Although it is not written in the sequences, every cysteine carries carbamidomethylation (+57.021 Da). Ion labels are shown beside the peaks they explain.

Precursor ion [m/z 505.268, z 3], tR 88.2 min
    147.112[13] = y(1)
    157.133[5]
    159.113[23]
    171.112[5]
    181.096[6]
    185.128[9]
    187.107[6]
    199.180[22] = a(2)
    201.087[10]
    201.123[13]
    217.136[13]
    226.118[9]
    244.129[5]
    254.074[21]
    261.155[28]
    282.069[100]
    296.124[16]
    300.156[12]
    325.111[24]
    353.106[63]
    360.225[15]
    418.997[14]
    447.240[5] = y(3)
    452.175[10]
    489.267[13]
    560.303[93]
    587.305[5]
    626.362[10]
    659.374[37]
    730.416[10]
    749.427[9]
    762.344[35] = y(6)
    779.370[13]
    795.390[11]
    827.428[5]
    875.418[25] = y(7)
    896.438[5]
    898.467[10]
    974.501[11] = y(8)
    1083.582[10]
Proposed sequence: LLDPTVIGEEHYK (confidence 0.90)
Modified residues: none | Monoisotopic mass: 1512.7824 Da | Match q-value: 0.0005 | Protein: ATP synthase subunit beta (atpD, Q6MGM7) | Location: 350-362 | Measured neutral mass: 1512.782 Da | Order taken from the database: L1-T5, G8-E10, H11-Y12

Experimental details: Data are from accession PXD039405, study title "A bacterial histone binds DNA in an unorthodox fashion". The proteins underwent trypsin digestion. How were the ions fragmented? By HCD.